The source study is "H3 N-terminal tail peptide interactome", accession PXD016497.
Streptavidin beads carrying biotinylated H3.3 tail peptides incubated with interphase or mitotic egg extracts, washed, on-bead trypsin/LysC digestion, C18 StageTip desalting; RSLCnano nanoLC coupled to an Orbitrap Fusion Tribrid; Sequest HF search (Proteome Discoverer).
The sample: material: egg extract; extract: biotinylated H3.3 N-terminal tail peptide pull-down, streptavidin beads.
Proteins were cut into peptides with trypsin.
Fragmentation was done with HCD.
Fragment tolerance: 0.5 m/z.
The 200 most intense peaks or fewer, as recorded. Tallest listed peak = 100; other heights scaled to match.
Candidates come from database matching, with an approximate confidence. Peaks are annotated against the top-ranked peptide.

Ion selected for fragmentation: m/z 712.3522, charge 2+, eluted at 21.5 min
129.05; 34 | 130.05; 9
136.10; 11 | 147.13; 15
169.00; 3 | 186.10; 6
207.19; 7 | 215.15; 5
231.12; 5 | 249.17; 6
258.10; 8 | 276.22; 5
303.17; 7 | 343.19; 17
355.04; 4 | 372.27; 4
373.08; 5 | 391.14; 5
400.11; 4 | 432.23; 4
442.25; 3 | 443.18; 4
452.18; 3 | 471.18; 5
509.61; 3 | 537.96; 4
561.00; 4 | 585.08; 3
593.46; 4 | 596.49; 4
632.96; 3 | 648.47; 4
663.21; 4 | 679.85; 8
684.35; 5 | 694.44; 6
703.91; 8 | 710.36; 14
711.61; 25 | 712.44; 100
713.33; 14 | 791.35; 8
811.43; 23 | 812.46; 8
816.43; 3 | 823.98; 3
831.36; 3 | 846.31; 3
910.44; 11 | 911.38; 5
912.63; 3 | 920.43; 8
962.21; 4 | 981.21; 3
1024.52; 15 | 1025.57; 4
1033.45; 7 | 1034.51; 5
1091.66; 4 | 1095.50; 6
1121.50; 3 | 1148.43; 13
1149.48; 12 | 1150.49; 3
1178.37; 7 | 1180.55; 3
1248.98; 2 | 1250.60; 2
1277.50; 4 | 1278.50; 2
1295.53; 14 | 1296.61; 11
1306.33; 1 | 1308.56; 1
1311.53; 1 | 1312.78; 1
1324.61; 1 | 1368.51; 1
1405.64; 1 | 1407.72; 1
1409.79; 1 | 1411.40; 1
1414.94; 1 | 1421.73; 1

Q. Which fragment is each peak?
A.
mz,ion
147.13,y1
303.17,y3
432.23,y4
791.35,y7
920.43,y8
1033.45,y9
1148.43,y10
1295.53,y11
648.47,y11++
276.22,b2
391.14,b3
1121.50,b9
1178.37,b10
1277.50,b11
129.05,y1-H2O
258.10,b2-H2O
373.08,b3-H2O
846.31,b7-NH3
1034.51,y9 M+1
1149.48,y10 M+1
1296.61,y11 M+1

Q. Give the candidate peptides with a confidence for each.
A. KFDLEETEEGVK (confidence 0.99)

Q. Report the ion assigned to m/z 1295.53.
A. What appears at m/z 1295.53 is y11, namely the last 11 residues (FDLEETEEGVK), charge 1+.

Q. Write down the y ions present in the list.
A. y1, y3, y4, y7, y8, y9, y10 and y11.